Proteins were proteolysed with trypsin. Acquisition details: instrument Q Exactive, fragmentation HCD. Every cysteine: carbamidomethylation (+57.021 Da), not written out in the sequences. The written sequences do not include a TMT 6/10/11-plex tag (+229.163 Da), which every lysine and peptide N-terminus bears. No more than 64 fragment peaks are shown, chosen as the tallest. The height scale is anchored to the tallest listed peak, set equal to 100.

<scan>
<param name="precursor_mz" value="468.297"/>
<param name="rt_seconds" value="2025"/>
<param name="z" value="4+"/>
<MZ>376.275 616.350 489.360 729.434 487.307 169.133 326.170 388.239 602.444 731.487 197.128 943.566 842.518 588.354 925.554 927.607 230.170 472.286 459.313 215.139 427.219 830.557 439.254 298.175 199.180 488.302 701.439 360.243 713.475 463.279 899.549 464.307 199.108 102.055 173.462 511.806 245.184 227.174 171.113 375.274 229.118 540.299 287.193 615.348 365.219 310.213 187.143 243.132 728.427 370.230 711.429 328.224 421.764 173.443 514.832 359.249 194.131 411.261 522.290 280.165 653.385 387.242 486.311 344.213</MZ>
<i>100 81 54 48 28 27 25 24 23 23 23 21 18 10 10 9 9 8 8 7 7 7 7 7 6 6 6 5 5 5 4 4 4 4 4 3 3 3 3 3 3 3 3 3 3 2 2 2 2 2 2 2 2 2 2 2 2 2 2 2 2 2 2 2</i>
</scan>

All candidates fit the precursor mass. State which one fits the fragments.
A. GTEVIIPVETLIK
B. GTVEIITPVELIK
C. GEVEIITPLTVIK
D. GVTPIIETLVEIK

GTVEIITPVELIK (B).

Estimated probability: 99%
Assignments:
376.28,y1+ +K
489.36,y2+ +I
245.18,y2++
602.44,y3+ +L
731.49,y4+ +E
830.56,y5+ +V
927.61,y6+ +P
464.31,y6++
514.83,y7++ +T
287.19,b1+ +G
388.24,b2+ +T
487.31,b3+ +V
616.35,b4+ +E
729.43,b5+ +I
842.52,b6+ +I
943.57,b7+ +T
359.25,y1-NH3+
713.48,y4-H2O+
370.23,b2-H2O+
711.43,b5-H2O+
925.55,b7-H2O+
360.24,a2+
459.31,a3+
588.35,a4+
701.44,a5+
169.13,internal-PV-CO
171.11,internal-TP-CO
187.14,internal-IT-CO
197.13,internal-PV
199.11,internal-TP
199.18,internal-II-CO
215.14,internal-IT
227.17,internal-II
229.12,internal-VE
243.13,internal-EI
280.17,internal-TPV-H2O
298.18,internal-TPV
310.21,internal-IIT-H2O
326.17,internal-PVE
328.22,internal-IIT
411.26,internal-ITPV
427.22,internal-TPVE
439.25,internal-PVEL
102.06,Imm-E
230.17,intact tag